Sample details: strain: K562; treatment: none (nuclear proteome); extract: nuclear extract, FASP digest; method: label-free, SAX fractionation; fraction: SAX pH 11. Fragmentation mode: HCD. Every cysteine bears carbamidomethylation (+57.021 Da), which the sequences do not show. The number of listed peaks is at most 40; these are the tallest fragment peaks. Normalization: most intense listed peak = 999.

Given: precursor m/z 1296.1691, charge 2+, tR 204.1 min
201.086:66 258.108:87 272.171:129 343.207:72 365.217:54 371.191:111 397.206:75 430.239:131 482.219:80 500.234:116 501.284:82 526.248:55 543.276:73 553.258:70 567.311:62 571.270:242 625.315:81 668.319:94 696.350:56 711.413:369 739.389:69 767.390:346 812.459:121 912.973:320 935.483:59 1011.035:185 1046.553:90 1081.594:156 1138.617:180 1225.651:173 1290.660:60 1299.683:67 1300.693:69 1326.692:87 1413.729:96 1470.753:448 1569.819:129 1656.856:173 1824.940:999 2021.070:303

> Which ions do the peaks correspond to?
201.086  b2
258.108  internal GEA
272.171  y2
343.207  y3
365.217  internal APVP
371.191  b4
397.206  internal EAPV
430.239  y4
482.219  b5-H2O
500.234  b5
543.276  a6
553.258  b6-H2O
571.270  b6
668.319  b7
711.413  y7
767.390  b8
812.459  y8
912.973  y20++
935.483  b10
1011.035  y22++
1046.553  y23++
1081.594  y11
1138.617  y12
1225.651  y13
1326.692  y14
1413.729  y15
1470.753  y16
1569.819  y17
1656.856  y18
1824.940  y20
2021.070  y22

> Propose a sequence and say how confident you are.
AELGEAPVPASVGSTSGPATTPLASAPR
Probability correct: 0.99
Also possible: nothing close

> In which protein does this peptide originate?
Splicing factor 1 (SF1, Q15637), residues 318 to 345.

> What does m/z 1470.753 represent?
m/z 1470.753 corresponds to y16, i.e. the last 16 residues (GSTSGPATTPLASAPR), charge 1+.

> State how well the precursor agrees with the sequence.
The calculated m/z comes out at 1296.1692, for an error of -0.1 ppm.